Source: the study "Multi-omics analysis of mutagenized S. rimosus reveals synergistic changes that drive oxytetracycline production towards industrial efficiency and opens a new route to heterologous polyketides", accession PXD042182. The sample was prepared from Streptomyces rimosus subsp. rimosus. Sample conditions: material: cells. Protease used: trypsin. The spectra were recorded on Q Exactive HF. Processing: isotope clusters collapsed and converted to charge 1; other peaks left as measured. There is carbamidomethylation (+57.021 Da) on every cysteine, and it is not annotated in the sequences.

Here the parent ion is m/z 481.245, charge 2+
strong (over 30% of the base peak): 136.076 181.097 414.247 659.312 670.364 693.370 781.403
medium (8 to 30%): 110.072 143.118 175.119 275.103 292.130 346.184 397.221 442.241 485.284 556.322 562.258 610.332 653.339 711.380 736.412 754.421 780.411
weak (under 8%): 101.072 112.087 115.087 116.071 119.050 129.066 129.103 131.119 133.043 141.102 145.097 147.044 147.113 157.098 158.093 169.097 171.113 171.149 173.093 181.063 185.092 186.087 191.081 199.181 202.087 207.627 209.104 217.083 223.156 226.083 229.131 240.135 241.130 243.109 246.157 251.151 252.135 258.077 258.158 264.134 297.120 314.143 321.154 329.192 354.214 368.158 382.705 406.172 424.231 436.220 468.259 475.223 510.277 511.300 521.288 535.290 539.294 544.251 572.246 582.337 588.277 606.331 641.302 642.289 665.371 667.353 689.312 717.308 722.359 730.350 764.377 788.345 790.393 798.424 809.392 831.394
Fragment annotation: 175.119: y1 +R, 246.157: y2 +A, 414.247: y4 +PA, 207.627: y4(2+), 485.284: y5 +A, 556.322: y6 +A, 670.364: y7 +N, 798.424: y8 +Q, 292.130: b2 +YQ, 406.172: b3 +N, 158.093: y1-NH3, 229.131: y2-NH3, 397.221: y4-NH3, 468.259: y5-NH3, 539.294: y6-NH3, 653.339: y7-NH3, 781.403: y8-NH3, 275.103: b2-NH3, 264.134: a2, 141.102: internal-AP-CO, 169.097: internal-AP, 186.087: internal-NA, 240.135: internal-AAP, 243.109: internal-QN, 101.072: immonium Q, 112.087: immonium R-NH3, 136.076: immonium Y
Ranking: {"YQNAAPAAR": "almost certain, 99%"}
Cleavages seen: 7 of 8
Protein match: D,D-heptose 1,7-bisphosphate phosphatase (gmhB, A0ABY3YW08)
Protein's organism: Streptomyces rimosus
Measured neutral mass: 960.475 Da